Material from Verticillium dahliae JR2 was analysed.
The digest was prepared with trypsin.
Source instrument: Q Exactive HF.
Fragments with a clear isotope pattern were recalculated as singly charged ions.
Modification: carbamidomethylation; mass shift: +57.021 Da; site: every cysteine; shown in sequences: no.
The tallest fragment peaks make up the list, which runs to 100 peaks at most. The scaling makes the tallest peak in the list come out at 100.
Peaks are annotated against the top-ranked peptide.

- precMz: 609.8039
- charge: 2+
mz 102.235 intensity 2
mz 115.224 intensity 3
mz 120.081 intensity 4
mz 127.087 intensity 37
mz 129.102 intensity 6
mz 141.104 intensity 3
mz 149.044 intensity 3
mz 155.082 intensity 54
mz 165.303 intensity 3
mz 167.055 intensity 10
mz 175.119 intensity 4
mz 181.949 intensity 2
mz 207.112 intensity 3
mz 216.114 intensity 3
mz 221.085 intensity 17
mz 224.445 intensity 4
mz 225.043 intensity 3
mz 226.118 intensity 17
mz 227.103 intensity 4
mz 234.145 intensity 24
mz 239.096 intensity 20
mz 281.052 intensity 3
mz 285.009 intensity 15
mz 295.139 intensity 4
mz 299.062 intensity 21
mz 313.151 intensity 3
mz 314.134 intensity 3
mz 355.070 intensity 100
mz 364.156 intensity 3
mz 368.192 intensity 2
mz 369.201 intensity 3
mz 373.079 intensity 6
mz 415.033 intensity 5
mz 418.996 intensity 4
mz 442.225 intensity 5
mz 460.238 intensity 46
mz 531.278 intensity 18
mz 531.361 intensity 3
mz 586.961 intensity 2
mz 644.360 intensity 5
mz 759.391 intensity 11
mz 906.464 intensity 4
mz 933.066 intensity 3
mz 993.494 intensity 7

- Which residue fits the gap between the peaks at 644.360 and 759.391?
  The difference is 115.031, which corresponds to aspartate (D), residue mass 115.027.

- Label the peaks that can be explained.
  234.15 = y2 | 460.24 = y4 | 531.28 = y5 | 644.36 = y6 | 759.39 = y7 | 906.46 = y8 | 993.49 = y9 | 155.08 = b2 | 226.12 = b3 | 313.15 = b4 | 129.10 = y1-H2O | 442.23 = y4-H2O | 295.14 = b4-H2O | 127.09 = a2 | 227.10 = internal-PE | 314.13 = internal-PES | 120.08 = immonium F

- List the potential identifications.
  GPASFDIAPESK (99%)

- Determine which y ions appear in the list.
  y2, y4, y5, y6, y7, y8 and y9.